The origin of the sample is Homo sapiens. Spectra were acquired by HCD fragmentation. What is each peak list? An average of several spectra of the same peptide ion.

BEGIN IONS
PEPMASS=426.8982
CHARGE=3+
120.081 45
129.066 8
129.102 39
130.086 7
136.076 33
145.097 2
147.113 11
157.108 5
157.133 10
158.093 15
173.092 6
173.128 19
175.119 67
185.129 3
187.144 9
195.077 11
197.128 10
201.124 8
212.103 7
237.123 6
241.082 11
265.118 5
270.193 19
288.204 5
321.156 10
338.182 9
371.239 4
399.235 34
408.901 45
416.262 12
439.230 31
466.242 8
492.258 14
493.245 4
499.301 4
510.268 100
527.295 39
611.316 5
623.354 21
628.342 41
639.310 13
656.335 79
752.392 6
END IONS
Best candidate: RLEQEIATYR
Certainty: 0.99
Lower-ranked matches: none close
Formula: C55H91N17O18
Bonds covered: 8 of 9
Fragment matches: [(175.119, "y1"), (338.182, "y2"), (439.230, "y3"), (510.268, "y4"), (623.354, "y5"), (752.392, "y6"), (270.193, "b2"), (399.235, "b3"), (527.295, "b4"), (656.335, "b5"), (157.108, "y1-H2O"), (158.093, "y1-NH3"), (321.156, "y2-NH3"), (492.258, "y4-H2O"), (493.245, "y4-NH3"), (639.310, "b5-NH3"), (371.239, "a3"), (499.301, "a4"), (628.342, "a5"), (145.097, "internal-AT-CO"), (157.133, "internal-IA-CO"), (173.092, "internal-AT"), (185.129, "internal-IA"), (237.123, "internal-TY-CO"), (265.118, "internal-TY"), (136.076, "imm Y")]